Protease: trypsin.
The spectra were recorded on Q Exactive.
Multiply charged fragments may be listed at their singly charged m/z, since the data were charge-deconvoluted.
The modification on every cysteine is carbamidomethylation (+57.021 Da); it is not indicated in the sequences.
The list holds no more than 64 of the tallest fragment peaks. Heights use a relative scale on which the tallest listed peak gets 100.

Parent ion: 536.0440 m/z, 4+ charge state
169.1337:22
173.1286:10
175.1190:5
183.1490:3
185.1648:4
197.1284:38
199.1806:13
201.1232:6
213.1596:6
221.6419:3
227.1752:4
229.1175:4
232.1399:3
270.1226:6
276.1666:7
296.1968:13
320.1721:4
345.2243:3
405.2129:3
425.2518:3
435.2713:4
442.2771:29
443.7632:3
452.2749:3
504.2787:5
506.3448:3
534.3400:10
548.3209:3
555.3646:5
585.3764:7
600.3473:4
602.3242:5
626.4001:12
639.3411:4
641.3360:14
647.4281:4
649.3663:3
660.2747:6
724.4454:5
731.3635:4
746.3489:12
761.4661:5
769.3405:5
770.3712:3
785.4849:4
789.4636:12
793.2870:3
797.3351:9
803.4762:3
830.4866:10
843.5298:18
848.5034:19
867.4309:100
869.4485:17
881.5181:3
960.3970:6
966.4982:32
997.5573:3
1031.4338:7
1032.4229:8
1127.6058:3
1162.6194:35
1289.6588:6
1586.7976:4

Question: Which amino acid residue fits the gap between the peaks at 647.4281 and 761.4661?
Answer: The residue mass of asparagine (N) is 114.0429, which matches the gap of 114.0380.

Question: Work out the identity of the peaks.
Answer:
175.12  y1 +R
276.17  y2 +T
405.21  y3 +E
504.28  y4 +V
641.34  y5 +H
867.43  y7 +PE
966.50  y8 +V
1162.62  y10 +PV
435.27  b4
534.34  b5 +V
647.43  b6 +L
761.47  b7 +N
848.50  b8 +S
830.49  b8-H2O
506.34  a5
169.13  internal-PV-CO
185.16  internal-VL-CO
197.13  internal-PV
201.12  internal-VE-CO
213.16  internal-VL
229.12  internal-VE
296.20  internal-PVV

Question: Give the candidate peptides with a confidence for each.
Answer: LALHVLNSMPVVPEHVETR
How sure: 99%
Next best: none

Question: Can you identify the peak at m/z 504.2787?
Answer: m/z 504.2787 represents y4, namely the last 4 residues (VETR), charge 1+.

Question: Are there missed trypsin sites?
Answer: Zero.

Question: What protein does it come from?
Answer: C2 domain-containing protein (NEMVEDRAFT_v1g170650, A7SHC3), residues 122 to 140.